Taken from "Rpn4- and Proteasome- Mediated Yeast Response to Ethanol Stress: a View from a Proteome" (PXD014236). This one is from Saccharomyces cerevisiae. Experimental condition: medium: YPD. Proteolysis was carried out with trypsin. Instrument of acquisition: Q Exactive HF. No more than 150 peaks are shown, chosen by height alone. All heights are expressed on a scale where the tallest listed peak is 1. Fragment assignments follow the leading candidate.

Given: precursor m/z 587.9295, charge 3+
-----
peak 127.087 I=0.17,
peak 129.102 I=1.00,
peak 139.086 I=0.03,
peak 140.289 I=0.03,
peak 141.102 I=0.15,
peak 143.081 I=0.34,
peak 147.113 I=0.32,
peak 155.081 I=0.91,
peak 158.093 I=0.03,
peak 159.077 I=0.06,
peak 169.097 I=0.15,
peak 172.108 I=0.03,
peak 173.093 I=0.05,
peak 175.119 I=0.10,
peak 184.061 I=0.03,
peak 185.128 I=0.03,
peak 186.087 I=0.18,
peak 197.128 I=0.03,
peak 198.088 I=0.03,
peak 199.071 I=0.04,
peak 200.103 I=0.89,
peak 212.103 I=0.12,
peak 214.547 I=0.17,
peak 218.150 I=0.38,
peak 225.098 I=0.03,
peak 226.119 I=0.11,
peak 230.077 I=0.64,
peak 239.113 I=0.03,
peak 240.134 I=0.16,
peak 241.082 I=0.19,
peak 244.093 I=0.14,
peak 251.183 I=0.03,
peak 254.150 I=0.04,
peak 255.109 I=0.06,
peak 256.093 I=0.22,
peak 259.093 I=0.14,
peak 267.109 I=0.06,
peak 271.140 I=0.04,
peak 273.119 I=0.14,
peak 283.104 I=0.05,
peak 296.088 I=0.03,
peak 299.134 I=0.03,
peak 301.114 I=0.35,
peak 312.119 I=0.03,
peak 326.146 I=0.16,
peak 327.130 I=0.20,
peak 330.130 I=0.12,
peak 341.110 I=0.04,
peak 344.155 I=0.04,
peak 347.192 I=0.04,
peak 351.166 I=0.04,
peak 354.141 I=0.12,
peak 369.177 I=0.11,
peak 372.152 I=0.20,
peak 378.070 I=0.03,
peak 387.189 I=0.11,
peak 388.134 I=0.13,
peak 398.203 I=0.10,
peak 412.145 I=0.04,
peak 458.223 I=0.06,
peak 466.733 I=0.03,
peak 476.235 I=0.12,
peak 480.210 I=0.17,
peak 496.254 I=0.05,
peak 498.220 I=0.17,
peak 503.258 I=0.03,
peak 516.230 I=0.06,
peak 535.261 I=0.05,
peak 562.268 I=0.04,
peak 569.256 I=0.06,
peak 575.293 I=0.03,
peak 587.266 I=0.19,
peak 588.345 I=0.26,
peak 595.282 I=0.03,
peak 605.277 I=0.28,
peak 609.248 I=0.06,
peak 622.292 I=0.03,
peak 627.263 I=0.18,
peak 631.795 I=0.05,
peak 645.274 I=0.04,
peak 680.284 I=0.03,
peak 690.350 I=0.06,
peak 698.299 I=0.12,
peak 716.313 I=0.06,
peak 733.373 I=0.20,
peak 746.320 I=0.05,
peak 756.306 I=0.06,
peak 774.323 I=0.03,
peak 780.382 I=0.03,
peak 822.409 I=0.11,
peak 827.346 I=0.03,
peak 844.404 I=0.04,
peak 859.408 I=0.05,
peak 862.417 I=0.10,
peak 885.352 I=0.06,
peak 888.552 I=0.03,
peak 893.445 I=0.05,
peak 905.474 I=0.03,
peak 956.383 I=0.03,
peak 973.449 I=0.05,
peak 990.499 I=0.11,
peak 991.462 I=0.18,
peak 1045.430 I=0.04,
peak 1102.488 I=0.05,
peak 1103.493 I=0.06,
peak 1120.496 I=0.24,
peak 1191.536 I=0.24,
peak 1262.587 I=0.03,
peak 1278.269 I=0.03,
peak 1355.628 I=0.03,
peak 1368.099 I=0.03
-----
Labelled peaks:
147.113,y1 +K
218.150,y2 +A
347.192,y3 +E
476.235,y4 +E
605.277,y5 +E
733.373,y6 +K
862.417,y7 +E
991.462,y8 +E
1120.496,y9 +E
1191.536,y10 +A
631.795,y11²⁺ +A
746.320,y14²⁺ +GGD
200.103,b3 +GAA
271.140,b4 +A
129.102,y1-H2O
458.223,y4-H2O
844.404,y7-H2O
973.449,y8-H2O
1102.488,y9-H2O
172.108,a3
186.087,int(AGG)
230.077,int(GGD)
244.093,int(GDA)
301.114,int(AGGD)
312.119,int(AEE-H2O)
330.130,int(AEE)
369.177,int(EEK-H2O)
387.189,int(EEK)
388.134,int(EEE)
516.230,int(EEEK)
1103.493,y9-H2O+i
Matches:
* GAAAGGDAAEEEKEEEAK [secure, 99%]
Error: -1.9 ppm | Matched intensity: 47% | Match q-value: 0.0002 | Neutral mass: 1760.767 Da | Cleavage: one end was not made by the enzyme | Stretches of unproven order: G1-A3, G5-D7